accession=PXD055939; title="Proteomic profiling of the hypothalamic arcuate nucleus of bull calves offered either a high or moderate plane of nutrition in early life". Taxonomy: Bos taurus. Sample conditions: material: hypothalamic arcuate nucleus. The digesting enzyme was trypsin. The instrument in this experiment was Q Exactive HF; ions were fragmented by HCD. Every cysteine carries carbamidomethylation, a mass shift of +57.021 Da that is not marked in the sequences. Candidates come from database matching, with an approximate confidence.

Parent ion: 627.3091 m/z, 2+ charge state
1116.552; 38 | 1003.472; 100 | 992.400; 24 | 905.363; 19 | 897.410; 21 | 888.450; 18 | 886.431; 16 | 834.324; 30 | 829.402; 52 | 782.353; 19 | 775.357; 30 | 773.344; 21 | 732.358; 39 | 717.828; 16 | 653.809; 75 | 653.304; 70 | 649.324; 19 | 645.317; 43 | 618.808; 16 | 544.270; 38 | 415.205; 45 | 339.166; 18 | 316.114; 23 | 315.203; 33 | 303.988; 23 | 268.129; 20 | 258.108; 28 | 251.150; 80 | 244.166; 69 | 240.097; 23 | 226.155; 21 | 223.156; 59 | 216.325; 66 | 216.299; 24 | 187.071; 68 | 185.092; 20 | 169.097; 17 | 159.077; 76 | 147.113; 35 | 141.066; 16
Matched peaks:
147.113	y1
223.156	a2
251.150	b2
775.357	y7
888.450	y8
1003.472	y9
1116.552	y10
Peptide: HLDIAQEQGDK, probability 0.99
Elemental formula: C52H84N16O20 | Calculated mass: 1252.6048 Da | Precursor error: -0.9 ppm | Bonds covered: 5 of 10 | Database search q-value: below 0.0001 | Protein: G-protein-signaling modulator 1 (GPSM1, A0A3Q1MKT3) | Protein's organism: Bos taurus | Neutral mass: 1252.604 Da | Residues whose order the peaks leave open: A5-D10